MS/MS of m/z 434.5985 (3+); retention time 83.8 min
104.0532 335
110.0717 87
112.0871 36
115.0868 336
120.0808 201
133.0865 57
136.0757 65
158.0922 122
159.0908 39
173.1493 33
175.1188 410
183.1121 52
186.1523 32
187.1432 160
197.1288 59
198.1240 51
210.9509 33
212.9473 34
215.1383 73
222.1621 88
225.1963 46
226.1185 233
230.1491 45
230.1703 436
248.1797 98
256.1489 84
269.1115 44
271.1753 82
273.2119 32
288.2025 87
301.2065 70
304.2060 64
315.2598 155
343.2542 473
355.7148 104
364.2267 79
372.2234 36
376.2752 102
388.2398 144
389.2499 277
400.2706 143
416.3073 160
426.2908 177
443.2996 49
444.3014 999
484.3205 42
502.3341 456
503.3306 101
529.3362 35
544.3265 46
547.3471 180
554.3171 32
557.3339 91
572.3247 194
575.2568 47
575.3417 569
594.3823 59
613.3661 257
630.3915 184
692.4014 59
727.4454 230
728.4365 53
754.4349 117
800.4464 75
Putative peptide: (tmt)-LTMPQLTLR [very strong, 99%]
Mods: a TMT 6/10/11-plex tag on the N-terminus | Monoisotopic mass: 1300.7740 Da | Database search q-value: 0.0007 | Protein match: Angiotensinogen (AGT, A0A8C0NFU3) | Protein positions: 432-440 | Taxon: Canis lupus | Observed mass: 1300.774 Da | Residues the ladder does not order: none
Assignments: 175.1188 [y1 +R], 288.2025 [y2 +L], 389.2499 [y3 +T], 502.3341 [y4 +L], 630.3915 [y5 +Q], 727.4454 [y6 +P], 364.2267 [y6^2], 343.2542 [b1 +(tmt)-L], 444.3014 [b2 +T], 575.3417 [b3 +M], 800.4464 [b5 +PQ], 158.0922 [y1-NH3], 271.1753 [y2-NH3], 372.2234 [y3-NH3], 484.3205 [y4-H2O], 613.3661 [y5-NH3], 355.7148 [y6-NH3^2], 426.2908 [b2-H2O], 557.3339 [b3-H2O], 315.2598 [a1], 416.3073 [a2], 547.3471 [a3], 187.1432 [int LT-CO], 197.1288 [int LT-H2O], 198.1240 [int PQ-CO], 215.1383 [int LT], 226.1185 [int PQ], 104.0532 [imm(M)], 112.0871 [imm(R-NH3)], 230.1703 [cleaved tag]

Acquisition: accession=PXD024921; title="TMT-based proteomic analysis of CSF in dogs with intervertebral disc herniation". Source species: Canis lupus familiaris. Cleaved with trypsin. Instrument for these spectra: Q Exactive Plus.